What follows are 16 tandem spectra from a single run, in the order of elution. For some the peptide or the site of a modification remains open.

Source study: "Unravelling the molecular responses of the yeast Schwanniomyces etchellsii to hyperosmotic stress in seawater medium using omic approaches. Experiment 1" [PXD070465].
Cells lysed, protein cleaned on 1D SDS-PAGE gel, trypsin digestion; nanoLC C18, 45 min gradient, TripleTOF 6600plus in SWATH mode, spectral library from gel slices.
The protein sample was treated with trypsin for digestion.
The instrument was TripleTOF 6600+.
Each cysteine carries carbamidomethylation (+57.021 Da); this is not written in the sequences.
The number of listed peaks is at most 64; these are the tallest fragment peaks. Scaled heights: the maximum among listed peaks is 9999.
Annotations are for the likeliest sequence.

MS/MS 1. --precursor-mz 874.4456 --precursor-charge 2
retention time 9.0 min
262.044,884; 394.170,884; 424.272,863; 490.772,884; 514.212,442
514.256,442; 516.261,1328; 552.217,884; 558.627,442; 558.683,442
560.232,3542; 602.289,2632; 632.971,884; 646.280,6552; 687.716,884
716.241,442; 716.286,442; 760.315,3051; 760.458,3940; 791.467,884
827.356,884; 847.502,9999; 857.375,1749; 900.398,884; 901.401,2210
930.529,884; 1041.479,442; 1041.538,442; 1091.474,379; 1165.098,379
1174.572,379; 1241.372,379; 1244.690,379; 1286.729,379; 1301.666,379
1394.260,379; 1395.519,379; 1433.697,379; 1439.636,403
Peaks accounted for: none
First choice: not identified
Observed mass: 1746.877 Da

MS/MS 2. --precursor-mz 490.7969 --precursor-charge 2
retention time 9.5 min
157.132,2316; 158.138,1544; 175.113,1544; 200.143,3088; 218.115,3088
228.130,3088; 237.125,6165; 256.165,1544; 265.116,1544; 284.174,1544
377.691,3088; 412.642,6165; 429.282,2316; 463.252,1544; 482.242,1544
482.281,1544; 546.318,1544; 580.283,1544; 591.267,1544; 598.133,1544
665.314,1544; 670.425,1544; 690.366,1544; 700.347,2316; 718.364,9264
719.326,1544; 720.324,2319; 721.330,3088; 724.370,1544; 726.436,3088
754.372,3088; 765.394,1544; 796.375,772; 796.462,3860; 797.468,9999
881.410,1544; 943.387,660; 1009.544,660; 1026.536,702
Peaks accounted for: 157.132: a2+, 256.165: b3+, 284.174: y2+, 482.281: parent-NH3++, 796.462: y8+
First choice: ALAGTALVHK, probability 40%; anything else, probability 60%
Observed mass: 979.579 Da

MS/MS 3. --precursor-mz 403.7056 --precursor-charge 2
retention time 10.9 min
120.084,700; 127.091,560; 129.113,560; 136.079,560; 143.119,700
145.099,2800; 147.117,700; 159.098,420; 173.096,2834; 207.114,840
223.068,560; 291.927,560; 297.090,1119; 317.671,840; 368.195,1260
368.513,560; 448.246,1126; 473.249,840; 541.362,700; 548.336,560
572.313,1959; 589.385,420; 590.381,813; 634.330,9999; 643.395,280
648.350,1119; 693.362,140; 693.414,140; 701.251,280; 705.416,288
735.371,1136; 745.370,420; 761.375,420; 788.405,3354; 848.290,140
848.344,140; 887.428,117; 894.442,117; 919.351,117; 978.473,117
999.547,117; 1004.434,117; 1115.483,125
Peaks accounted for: 145.099: a2+, 448.246: y4+, 634.330: y5+, 735.371: y6+
First choice: ATWDSVK, probability 60%; anything else, probability 40%
Observed mass: 805.397 Da

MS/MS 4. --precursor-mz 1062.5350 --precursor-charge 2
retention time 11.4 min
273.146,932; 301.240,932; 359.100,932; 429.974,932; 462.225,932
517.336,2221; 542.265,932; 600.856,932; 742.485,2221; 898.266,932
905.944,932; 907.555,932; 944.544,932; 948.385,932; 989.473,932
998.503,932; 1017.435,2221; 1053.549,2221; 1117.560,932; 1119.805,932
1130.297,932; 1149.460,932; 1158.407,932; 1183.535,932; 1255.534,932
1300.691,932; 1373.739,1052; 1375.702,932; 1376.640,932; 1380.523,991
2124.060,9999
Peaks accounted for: none
First choice: unidentified
Observed mass: 2123.055 Da

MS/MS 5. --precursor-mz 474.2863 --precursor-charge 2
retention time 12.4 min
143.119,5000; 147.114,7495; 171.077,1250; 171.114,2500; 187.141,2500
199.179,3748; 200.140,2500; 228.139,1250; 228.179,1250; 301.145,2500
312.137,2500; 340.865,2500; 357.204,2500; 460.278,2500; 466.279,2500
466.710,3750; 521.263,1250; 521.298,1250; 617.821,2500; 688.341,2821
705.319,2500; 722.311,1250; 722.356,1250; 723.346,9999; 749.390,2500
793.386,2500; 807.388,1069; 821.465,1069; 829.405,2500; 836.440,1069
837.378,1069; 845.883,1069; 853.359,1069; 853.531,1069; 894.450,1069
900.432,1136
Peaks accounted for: none
First choice: none found
Observed mass: 946.558 Da

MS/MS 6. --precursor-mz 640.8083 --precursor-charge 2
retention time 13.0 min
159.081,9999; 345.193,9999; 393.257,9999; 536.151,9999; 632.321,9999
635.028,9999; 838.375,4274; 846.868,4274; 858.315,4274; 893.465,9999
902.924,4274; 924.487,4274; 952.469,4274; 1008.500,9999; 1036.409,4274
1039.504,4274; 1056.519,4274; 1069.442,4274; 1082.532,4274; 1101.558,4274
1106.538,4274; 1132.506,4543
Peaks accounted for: 393.257: y3+, 893.465: y8+, 1008.500: y9+
First choice: SANDASNEVVFK, probability 70%; anything else, probability 30%
Observed mass: 1279.602 Da

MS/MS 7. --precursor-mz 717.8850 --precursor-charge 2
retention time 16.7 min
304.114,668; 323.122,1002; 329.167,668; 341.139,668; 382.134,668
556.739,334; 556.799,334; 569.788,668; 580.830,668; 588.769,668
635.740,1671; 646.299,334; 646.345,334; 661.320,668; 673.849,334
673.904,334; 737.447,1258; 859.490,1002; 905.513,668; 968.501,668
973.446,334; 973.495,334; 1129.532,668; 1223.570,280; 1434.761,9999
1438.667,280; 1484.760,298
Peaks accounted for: none
First choice: unidentified
Observed mass: 1433.755 Da

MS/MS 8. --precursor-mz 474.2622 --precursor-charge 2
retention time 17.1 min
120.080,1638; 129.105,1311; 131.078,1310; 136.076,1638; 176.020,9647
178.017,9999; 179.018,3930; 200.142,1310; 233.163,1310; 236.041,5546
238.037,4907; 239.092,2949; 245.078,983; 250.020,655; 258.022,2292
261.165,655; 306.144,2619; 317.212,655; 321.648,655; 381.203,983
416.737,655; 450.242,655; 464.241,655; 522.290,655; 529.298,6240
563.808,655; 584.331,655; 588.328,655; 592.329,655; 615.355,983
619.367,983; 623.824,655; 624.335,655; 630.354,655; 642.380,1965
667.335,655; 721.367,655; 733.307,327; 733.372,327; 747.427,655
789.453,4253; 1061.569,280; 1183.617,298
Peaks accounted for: 120.080: immonium F, 306.144: b3+, 529.298: y5+, 642.380: y6+, 789.453: y7+
First choice: SAFIPDAVK, probability 70%; anything else, probability 30%
Observed mass: 946.510 Da

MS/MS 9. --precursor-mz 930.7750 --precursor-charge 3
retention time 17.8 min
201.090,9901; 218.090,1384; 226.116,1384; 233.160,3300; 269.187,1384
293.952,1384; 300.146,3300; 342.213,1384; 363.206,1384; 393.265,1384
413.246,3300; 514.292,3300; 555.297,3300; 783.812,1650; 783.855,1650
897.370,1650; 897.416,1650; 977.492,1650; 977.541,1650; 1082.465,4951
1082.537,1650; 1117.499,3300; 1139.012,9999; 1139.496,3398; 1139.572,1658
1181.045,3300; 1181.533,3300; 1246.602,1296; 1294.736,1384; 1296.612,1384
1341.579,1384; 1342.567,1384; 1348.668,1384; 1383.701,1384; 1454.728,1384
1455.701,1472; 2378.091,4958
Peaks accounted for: none
First choice: not identified
Observed mass: 2789.303 Da

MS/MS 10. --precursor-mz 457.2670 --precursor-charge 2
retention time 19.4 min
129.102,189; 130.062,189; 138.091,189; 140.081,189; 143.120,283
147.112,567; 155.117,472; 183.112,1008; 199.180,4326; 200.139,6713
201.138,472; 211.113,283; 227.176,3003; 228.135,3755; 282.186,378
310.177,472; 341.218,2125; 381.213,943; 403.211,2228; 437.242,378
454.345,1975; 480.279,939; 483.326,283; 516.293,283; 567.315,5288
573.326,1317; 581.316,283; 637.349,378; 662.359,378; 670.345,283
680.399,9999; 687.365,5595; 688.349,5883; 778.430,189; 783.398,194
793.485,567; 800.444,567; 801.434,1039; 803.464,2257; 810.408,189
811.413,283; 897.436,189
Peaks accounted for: 199.180: a2+, 227.176: b2+, 341.218: b3+, 381.213: b4-NH3+, 403.211: y3+, 516.293: y4+, 573.326: y5+, 670.345: y6-NH3+, 687.365: y6+, 800.444: y7+
First choice: LLNGLPMR, probability 90%
Observed mass: 912.519 Da

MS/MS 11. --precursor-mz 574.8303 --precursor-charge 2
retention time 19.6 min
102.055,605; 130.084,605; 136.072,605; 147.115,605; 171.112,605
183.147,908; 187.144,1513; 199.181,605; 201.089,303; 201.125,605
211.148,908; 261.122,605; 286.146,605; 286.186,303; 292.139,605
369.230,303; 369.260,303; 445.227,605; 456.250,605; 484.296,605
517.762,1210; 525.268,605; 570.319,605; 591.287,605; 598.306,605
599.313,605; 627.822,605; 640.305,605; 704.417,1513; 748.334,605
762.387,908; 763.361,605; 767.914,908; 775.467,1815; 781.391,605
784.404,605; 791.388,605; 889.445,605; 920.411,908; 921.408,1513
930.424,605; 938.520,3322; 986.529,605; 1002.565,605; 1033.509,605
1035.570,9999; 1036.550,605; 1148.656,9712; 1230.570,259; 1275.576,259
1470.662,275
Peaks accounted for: 102.055: immonium E, 130.084: y1-NH3+, 147.115: y1+, 183.147: a2+, 211.148: b2+, 704.417: y6+, 775.467: y7+, 938.520: y8+, 1002.565: b9+, 1035.570: y9+
First choice: IPYAETTLIK, probability 65%; anything else, probability 35%
Observed mass: 1147.646 Da

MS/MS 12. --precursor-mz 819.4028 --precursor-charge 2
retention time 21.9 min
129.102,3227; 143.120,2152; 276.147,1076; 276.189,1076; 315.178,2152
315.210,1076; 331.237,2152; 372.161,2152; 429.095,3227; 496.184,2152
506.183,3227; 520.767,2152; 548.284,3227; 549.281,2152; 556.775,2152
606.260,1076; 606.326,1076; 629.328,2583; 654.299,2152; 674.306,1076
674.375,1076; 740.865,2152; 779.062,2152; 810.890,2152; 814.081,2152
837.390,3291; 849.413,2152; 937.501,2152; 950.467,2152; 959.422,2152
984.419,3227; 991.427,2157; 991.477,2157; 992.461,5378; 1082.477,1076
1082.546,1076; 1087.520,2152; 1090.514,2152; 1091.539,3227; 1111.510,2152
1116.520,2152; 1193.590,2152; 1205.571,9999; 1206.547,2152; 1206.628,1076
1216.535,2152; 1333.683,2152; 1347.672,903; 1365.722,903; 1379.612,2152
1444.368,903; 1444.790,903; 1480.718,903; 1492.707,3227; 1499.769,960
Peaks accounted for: 129.102: y1-H2O+, 331.237: y3+, 548.284: b5+, 654.299: b12++, 810.890: parent-NH3++, 849.413: b8+, 991.477: y9+, 1090.514: y10+
First choice: SAFKNVSDEVDDALK, probability 50%; anything else, probability 50%
Observed mass: 1636.791 Da

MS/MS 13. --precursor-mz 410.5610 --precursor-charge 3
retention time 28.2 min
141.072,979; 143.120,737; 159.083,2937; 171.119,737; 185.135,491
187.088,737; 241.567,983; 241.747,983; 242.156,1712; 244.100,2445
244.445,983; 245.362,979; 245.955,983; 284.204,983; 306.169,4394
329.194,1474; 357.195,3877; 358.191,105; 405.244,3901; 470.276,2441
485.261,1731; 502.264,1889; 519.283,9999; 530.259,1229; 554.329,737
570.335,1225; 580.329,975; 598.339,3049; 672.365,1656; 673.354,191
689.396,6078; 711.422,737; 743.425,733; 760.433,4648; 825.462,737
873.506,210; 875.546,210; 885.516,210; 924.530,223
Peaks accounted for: none
First choice: no peptide assigned
Observed mass: 1228.661 Da

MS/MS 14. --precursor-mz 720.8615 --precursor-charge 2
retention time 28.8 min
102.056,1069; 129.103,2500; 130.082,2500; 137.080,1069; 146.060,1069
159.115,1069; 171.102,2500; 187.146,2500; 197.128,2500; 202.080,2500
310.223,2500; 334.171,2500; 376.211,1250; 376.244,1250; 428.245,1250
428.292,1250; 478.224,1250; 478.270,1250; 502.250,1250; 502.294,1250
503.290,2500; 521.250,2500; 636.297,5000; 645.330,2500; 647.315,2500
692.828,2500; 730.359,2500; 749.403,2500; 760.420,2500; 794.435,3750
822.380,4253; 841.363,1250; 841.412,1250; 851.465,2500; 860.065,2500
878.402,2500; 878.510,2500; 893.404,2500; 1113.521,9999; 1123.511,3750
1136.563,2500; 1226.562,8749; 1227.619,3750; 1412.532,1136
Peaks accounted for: 102.056: immonium E, 129.103: y1-H2O+, 187.146: a2+, 197.128: b2-H2O+, 636.297: y6+, 822.380: y7+, 893.404: y8+, 1113.521: y10+, 1136.563: b10+
First choice: LTLGYAWEMASAK, probability 80%; anything else, probability 20%
Observed mass: 1439.708 Da

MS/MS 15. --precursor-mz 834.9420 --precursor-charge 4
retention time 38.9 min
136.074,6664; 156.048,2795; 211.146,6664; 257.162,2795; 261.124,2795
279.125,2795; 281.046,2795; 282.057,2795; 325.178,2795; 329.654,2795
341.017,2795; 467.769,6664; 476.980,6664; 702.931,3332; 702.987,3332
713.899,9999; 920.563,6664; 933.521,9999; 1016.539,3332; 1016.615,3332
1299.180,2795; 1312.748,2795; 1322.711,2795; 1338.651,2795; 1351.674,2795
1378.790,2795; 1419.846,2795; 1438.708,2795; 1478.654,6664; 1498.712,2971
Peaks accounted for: none
First choice: no peptide assigned
Observed mass: 3335.739 Da

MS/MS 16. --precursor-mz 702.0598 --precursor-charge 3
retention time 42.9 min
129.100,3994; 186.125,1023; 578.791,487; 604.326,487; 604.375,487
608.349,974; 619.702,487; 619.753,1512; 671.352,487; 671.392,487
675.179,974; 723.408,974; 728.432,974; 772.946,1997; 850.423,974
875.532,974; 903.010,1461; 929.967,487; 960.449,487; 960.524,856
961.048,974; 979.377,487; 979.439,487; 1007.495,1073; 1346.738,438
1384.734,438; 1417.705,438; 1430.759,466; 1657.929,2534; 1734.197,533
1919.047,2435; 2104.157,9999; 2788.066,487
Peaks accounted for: 186.125: b2+, 723.408: y12++, 903.010: y15++, 1657.929: y14+, 1919.047: y16+
First choice: GKNFLVELWNRVVSSVTR, probability 60%; anything else, probability 40%
Observed mass: 2103.158 Da